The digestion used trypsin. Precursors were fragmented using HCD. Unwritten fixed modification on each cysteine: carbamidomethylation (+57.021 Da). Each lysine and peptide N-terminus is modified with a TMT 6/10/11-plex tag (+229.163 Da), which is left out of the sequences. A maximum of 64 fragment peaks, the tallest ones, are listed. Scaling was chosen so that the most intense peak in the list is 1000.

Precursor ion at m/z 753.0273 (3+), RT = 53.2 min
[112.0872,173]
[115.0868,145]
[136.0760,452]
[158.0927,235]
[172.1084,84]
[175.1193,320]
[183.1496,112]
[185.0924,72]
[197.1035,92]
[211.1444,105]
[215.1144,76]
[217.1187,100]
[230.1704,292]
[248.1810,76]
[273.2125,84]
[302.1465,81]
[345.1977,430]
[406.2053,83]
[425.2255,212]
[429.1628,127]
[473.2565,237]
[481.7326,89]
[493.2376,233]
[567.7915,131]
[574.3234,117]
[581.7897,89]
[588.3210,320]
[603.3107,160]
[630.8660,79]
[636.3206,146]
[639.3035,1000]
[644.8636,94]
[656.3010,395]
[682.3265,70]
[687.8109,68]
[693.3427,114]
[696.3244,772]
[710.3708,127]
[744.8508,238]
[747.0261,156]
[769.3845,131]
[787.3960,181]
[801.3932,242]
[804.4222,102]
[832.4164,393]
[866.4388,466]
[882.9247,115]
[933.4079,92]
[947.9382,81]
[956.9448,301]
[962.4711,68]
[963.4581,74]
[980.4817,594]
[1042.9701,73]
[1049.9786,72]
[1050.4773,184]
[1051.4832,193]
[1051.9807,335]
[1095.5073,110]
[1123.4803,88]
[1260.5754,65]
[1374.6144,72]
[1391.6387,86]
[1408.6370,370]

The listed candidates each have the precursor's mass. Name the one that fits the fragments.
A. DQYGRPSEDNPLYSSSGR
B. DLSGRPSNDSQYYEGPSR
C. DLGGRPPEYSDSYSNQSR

Answer: A
Matched b and y ions: 22 for A, 3 for B and 3 for C.

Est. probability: 99%
Fragment matches: 112.0872: imm R-17, 136.0760: imm Y, 158.0927: y1-17, 175.1193: y1, 183.1496: internal PL-28, 185.0924: internal PS, 211.1444: internal PL, 215.1144: y2-17, 230.1704: cleaved tag, 302.1465: y3-17, 345.1977: b1, 406.2053: y4, 425.2255: b5(2+), 429.1628: internal PSED, 473.2565: b2, 493.2376: y5, 581.7897: b8(2+), 636.3206: b3, 639.3035: b9(2+), 656.3010: y6, 687.8109: b10-17(2+), 693.3427: b4, 696.3244: b10(2+), 744.8508: b11(2+), 747.0261: p-18(3+), 769.3845: y7, 801.3932: b12(2+), 832.4164: b5-17, 866.4388: y8, 882.9247: b13(2+), 947.9382: y17-18(2+), 956.9448: y17(2+), 962.4711: y9-18, 963.4581: y9-17, 980.4817: y9, 1095.5073: y10, 1260.5754: b9-17, 1374.6144: b10-17, 1391.6387: b10, 1408.6370: y13